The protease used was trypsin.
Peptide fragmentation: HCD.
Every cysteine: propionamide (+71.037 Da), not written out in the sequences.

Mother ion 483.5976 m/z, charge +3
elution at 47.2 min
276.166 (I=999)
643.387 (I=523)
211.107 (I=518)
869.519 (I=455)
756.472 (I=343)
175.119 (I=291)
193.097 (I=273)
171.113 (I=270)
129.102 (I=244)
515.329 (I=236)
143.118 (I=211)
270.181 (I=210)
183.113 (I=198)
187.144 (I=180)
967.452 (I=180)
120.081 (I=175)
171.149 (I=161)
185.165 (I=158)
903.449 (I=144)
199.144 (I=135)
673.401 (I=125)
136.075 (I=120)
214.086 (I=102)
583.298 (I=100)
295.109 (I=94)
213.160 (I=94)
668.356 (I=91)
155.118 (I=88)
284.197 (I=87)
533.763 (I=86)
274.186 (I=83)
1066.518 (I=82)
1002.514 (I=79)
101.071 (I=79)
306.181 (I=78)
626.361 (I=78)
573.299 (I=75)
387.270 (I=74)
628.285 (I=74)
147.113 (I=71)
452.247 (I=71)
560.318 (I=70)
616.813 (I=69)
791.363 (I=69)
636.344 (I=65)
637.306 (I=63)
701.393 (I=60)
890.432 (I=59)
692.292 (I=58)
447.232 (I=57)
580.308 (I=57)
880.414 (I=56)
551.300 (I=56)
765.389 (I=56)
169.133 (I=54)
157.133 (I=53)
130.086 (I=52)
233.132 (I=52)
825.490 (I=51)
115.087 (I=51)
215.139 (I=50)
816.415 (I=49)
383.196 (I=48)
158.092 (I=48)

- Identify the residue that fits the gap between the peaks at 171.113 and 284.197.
  The interval measures 113.084 and matches leucine or isoleucine (L/I), residue mass 113.084.

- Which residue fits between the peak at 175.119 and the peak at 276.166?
  The gap comes to 101.047. The residue that fits is threonine (T), residue mass 101.048.

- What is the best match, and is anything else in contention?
  1. IGIVVSDKM(+15.99)VDTR | 0.99

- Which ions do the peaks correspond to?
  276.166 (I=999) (y2)
643.387 (I=523) (?)
211.107 (I=518) (?)
869.519 (I=455) (?)
756.472 (I=343) (?)
175.119 (I=291) (y1)
193.097 (I=273) (?)
171.113 (I=270) (b2)
129.102 (I=244) (?)
515.329 (I=236) (?)
143.118 (I=211) (a2)
270.181 (I=210) (int. GIV)
183.113 (I=198) (?)
187.144 (I=180) (?)
967.452 (I=180) (y8)
120.081 (I=175) (?)
171.149 (I=161) (?)
185.165 (I=158) (?)
903.449 (I=144) (y8-CH4SO)
199.144 (I=135) (?)
673.401 (I=125) (?)
136.075 (I=120) (?)
214.086 (I=102) (?)
583.298 (I=100) (y10^2)
295.109 (I=94) (?)
213.160 (I=94) (?)
668.356 (I=91) (y12^2)
155.118 (I=88) (?)
284.197 (I=87) (b3)
533.763 (I=86) (y9^2)
274.186 (I=83) (?)
1066.518 (I=82) (y9)
1002.514 (I=79) (y9-CH4SO)
101.071 (I=79) (?)
306.181 (I=78) (?)
626.361 (I=78) (?)
573.299 (I=75) (y5-CH4SO)
387.270 (I=74) (?)
628.285 (I=74) (?)
147.113 (I=71) (?)
452.247 (I=71) (?)
560.318 (I=70) (?)
616.813 (I=69) (?)
791.363 (I=69) (?)
636.344 (I=65) (?)
637.306 (I=63) (?)
701.393 (I=60) (y6-CH4SO)
890.432 (I=59) (?)
692.292 (I=58) (?)
447.232 (I=57) (?)
580.308 (I=57) (?)
880.414 (I=56) (y7)
551.300 (I=56) (y10-CH4SO^2)
765.389 (I=56) (y6)
169.133 (I=54) (?)
157.133 (I=53) (?)
130.086 (I=52) (?)
233.132 (I=52) (?)
825.490 (I=51) (?)
115.087 (I=51) (?)
215.139 (I=50) (?)
816.415 (I=49) (y7-CH4SO)
383.196 (I=48) (y6^2)
158.092 (I=48) (y1-NH3)

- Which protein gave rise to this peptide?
  Small ribosomal subunit protein uS17c (rps17, G9FI71, Phaeocystis antarctica), residues 7 to 19 (shared; other genes: 1).

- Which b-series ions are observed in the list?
  b2 and b3.